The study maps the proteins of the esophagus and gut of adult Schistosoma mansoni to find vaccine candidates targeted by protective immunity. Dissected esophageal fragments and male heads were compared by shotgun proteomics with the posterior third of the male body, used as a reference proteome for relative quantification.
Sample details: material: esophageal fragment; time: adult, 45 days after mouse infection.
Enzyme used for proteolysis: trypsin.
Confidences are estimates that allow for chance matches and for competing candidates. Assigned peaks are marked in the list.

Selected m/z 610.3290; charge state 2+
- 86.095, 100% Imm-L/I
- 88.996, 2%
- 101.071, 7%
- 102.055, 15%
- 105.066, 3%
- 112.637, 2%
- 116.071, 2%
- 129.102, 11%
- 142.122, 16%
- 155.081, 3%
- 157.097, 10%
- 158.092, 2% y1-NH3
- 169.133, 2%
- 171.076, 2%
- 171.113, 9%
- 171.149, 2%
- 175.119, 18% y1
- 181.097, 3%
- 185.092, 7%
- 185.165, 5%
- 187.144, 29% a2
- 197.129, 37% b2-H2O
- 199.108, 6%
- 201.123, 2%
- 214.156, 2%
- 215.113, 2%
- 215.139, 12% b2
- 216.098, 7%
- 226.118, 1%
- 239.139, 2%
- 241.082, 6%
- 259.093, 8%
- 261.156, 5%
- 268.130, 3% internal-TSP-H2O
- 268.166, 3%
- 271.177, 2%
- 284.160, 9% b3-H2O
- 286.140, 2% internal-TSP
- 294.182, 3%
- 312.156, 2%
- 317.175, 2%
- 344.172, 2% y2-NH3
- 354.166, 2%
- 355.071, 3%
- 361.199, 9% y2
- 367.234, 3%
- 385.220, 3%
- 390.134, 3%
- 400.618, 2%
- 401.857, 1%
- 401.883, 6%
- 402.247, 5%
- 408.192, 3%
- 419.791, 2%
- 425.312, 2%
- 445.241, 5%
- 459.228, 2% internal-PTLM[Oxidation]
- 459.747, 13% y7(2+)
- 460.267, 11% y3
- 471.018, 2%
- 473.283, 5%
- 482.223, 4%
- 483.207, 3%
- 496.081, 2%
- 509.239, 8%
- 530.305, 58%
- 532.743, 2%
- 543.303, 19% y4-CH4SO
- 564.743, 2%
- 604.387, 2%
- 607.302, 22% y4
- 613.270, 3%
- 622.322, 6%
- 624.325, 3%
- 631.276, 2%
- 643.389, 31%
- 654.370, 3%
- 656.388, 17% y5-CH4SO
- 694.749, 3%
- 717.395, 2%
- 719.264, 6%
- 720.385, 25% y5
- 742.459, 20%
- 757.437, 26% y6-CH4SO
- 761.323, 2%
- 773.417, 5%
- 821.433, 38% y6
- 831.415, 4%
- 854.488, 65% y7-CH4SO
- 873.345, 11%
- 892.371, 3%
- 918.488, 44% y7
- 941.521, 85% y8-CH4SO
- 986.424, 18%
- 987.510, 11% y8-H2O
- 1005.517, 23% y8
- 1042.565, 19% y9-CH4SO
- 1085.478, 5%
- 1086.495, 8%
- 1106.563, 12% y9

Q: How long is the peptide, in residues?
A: It contains 10 residues.

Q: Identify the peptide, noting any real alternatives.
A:
1. ITSPTLM[Oxidation]VWR (very high)
Likely also present: QLEEMEEVSQITM[Oxidation]NK/3 at m/z 608.95, with y2 261.156, y3 408.192, y4 509.239, y5 622.322, b5 631.276